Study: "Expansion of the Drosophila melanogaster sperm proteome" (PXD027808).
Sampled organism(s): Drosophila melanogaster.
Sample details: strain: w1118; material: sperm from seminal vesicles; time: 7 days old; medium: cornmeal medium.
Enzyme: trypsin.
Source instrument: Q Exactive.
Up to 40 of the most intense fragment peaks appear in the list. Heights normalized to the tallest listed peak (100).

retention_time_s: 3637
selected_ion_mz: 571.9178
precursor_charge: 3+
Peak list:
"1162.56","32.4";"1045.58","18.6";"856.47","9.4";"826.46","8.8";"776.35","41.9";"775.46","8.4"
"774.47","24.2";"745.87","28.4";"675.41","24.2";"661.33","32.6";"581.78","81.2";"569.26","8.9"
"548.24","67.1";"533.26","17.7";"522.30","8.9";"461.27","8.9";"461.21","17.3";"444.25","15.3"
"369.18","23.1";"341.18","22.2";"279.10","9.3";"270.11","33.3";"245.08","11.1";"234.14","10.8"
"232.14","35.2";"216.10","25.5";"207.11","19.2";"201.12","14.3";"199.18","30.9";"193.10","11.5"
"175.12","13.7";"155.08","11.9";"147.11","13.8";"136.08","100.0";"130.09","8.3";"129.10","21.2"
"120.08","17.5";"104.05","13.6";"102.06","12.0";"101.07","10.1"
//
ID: QITDEMGYDLSNDGR (90%)
PTMs: none
Elemental formula: C69H108N20O29S
Theoretical neutral mass: 1712.7312 Da
Bond coverage: 6 of 14
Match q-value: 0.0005
From protein: Cytosol aminopeptidase (S-Lap4, Q95R35)
Protein positions: 442-456
Protein's organism: Drosophila melanogaster
Observed mass: 1712.732 Da
Order taken from the database: Q1-Y8, N12-D13
Matched peaks: a1 at 101.07; E immonium at 102.06; M immonium at 104.05; Y immonium at 136.08; y1 at 175.12; y2 at 232.14; y4 at 461.21; y5 at 548.24; b5-18 at 569.26; y6 at 661.33; y7 at 776.35